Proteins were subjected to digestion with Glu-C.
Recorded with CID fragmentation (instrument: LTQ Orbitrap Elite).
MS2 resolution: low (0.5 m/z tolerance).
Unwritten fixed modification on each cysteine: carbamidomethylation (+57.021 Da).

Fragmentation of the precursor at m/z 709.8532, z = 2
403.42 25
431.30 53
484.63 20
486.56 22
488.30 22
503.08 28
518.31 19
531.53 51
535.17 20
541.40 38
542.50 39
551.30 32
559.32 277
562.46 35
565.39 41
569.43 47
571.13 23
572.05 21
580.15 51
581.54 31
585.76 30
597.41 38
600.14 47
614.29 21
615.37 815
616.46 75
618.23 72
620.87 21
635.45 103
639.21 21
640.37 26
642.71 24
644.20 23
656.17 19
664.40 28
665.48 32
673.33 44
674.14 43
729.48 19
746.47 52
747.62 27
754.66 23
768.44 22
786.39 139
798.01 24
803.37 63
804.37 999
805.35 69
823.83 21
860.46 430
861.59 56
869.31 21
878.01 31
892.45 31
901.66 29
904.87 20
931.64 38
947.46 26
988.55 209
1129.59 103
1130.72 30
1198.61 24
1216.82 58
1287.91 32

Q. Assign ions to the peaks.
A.
  518.31 y5
  615.37 y6
  746.47 y7
  803.37 y8
  860.46 y9
  988.55 y11
  431.30 b4
  488.30 b5
  559.32 b6
  673.33 b8
  804.37 b9
  1129.59 b12
  597.41 y6-H2O
  541.40 b6-H2O
  786.39 b9-H2O
  1198.61 b13-H2O
  747.62 y7 isotope
  805.35 b9 isotope
  861.59 y9 isotope
  1130.72 b12 isotope

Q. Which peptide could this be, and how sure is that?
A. VSPFGAGGMPDLSAL [0.99]

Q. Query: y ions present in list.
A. y5, y6, y7, y8, y9 and y11.